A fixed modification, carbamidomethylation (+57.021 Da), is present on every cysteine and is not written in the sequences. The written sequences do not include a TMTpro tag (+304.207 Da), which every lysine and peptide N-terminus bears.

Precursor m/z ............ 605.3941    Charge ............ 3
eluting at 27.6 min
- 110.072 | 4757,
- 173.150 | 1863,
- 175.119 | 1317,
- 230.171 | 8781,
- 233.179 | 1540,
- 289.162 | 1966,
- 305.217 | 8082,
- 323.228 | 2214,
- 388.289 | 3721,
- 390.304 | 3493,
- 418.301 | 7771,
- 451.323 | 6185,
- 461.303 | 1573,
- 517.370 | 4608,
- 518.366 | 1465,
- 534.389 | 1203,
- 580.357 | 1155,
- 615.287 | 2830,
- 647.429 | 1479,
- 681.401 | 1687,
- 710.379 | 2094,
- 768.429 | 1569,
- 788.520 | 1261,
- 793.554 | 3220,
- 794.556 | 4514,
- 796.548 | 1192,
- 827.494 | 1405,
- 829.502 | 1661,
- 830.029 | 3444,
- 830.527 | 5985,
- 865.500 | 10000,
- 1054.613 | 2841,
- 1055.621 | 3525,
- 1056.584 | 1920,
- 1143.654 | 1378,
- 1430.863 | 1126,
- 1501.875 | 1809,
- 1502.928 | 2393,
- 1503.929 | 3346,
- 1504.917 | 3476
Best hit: LVKPSTEK
Chance of being right: 0.99
Molecular formula: C64[13C]21H147N13[15N]6O22; Calculated mass: 1813.1495 Da; Precursor error: +6.1 ppm; Matched intensity: 32%; Backbone bonds with an ion: 4 of 7; Taxon: Mus musculus; Measured neutral mass: 1813.160 Da; Order taken from the database: P4-E7
Annotation: whole tag (305.217) | a1 (390.304) | b1 (418.301) | y1 (451.323) | b2 (517.370) | y5 (865.500)

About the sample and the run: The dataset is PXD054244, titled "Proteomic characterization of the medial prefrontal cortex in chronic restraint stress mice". Sample species: Mus musculus. Sample conditions: material: medial prefrontal cortex. Digestion: trypsin. The experiment used Orbitrap Fusion Lumos as its mass spectrometer.